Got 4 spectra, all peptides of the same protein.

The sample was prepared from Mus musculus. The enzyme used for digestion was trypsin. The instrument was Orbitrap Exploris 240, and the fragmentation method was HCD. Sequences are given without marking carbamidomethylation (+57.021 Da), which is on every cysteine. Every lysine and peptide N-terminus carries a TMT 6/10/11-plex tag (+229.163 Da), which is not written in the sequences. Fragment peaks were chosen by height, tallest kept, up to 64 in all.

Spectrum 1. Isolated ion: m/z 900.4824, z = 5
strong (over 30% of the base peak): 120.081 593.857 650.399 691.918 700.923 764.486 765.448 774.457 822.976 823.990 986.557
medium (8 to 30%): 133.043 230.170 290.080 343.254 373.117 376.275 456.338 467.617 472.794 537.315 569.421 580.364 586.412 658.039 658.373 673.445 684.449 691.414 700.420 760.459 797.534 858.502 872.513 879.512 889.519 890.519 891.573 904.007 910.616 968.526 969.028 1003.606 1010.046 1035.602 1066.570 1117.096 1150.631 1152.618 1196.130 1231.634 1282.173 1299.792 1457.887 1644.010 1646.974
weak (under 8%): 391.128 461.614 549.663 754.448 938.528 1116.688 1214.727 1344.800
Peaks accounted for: 376.275 (y1 +K), 580.364 (y3 +GF), 764.486 (y5 +LA), 879.512 (y6 +D), 1035.602 (y8 +GV), 1150.631 (y9 +D), 754.448 (y10 2+ +K), 822.976 (y11 2+ +H), 872.513 (y12 2+ +V), 986.557 (y14 2+ +PM), 658.039 (y14 3+), 1066.570 (y15 2+ +C), 1117.096 (y16 2+ +T), 1152.618 (y17 2+ +A), 1196.130 (y18 2+ +S), 1282.173 (y20 2+ +TA), 472.794 (b4 2+), 537.315 (b5 2+ +E), 593.857 (b6 2+ +L), 1299.792 (b7 +I), 650.399 (b7 2+), 700.923 (b8 2+ +T), 774.457 (b9 2+ +F), 1646.974 (b10 +V), 823.990 (b10 2+), 904.007 (b11 2+ +C), 968.526 (b12 2+ +E), 691.918 (b8-H2O 2+), 765.448 (b9-H2O 2+), 1010.046 (b13-H2O 2+), 290.080 (int. CE), 373.117 (int. CET-H2O), 391.128 (int. CET), 120.081 (imm. F), 133.043 (imm. C(cam)), 230.170 (whole tag), 658.373 (y14 3+ iso1), 969.028 (b12 2+ iso1)
Interpretation: KIEDELITFVCETASATCPMVHKDGVDLAGFK, high
Probable second peptide in the scan: IILDLISESPIK (2+), giving 456.338 (b2), 569.421 (b3), 586.412 (y3), 673.445 (y4), 684.449 (b4), 797.534 (b5), 889.519 (y6), 910.616 (b6)

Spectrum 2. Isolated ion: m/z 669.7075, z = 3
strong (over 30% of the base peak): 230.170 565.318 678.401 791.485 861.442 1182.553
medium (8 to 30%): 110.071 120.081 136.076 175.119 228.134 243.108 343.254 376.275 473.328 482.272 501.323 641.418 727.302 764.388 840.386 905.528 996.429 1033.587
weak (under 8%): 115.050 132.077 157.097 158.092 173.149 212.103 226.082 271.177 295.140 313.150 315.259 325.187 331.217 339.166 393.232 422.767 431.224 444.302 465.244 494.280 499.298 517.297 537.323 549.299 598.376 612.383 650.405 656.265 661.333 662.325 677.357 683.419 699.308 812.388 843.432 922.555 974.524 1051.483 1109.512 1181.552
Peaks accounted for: 175.119 (y1 +R), 549.299 (y5), 677.357 (y6 +Q), 764.388 (y7 +S), 861.442 (y8 +P), 431.224 (y8 2+), 974.524 (y9 +I), 393.232 (b1 +Y), 494.280 (b2 +T), 565.318 (b3 +A), 678.401 (b4 +I), 791.485 (b5 +L), 905.528 (b6 +N), 1033.587 (b7 +Q), 158.092 (y1-NH3), 271.177 (y2-NH3), 843.432 (y8-H2O), 537.323 (a3), 650.405 (a4), 228.134 (int. LN), 243.108 (int. NQ), 295.140 (int. PSQ-H2O), 313.150 (int. PSQ), 136.076 (imm. Y), 230.170 (whole tag)
Interpretation: YTAILNQIPSQSSSIR, high

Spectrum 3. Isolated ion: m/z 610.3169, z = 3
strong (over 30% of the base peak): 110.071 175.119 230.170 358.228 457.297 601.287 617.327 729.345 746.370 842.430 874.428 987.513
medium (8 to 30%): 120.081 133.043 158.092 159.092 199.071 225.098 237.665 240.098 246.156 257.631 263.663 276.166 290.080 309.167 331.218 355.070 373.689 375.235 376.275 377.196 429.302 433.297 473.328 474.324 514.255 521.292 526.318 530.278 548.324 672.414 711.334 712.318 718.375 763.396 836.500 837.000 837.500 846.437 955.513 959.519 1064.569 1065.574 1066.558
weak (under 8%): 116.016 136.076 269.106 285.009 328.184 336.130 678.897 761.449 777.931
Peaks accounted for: 175.119 (y1 +R), 246.156 (y2 +A), 377.196 (y3 +M), 514.255 (y4 +H), 257.631 (y4 2+), 601.287 (y5 +S), 729.345 (y6 +Q), 842.430 (y7 +I), 955.513 (y8 +L), 358.228 (b1 +Q), 457.297 (b2 +V), 617.327 (b3 +C), 746.370 (b4 +E), 874.428 (b5 +Q), 987.513 (b6 +L), 158.092 (y1-NH3), 711.334 (y6-H2O), 712.318 (y6-NH3), 429.302 (a2), 718.375 (a4), 846.437 (a5), 959.519 (a6), 225.098 (int. SH), 269.106 (int. HM), 290.080 (int. CE), 110.071 (imm. H), 133.043 (imm. C(cam)), 230.170 (whole tag)
Interpretation: QVCEQLIQSHMAR, high

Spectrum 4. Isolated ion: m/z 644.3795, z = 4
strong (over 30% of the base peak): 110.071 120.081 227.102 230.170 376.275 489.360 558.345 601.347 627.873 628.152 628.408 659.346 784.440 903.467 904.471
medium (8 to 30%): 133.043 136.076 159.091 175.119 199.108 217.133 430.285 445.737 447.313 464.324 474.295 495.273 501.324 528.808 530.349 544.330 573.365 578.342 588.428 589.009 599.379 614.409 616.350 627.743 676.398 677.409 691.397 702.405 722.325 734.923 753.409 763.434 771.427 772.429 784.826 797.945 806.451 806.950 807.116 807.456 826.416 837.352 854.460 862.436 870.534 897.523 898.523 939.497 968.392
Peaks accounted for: 376.275 (y1 +K), 489.360 (y2 +L), 588.428 (y3 +V), 528.808 (b6 2+), 578.342 (b7 2+ +V), 627.873 (b8 2+ +V), 677.409 (b9 2+ +V), 734.923 (b10 2+ +D), 763.434 (b11 2+ +G), 806.950 (b12 2+ +S), 797.945 (b12-H2O 2+), 230.170 (whole tag), 807.456 (b12 2+ iso1)
Interpretation: GGKPEEVVVDGSVSSTVLK, high
Probable second peptide in the scan: SLQPEIQPFPQTASR (3+), giving 175.119 (y1), 430.285 (b2), 558.345 (b3), 659.346 (y6), 784.440 (b5), 897.523 (b6), 903.467 (y8)

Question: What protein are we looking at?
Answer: Collagen alpha-1(XIV) chain (Col14a1, Q80X19).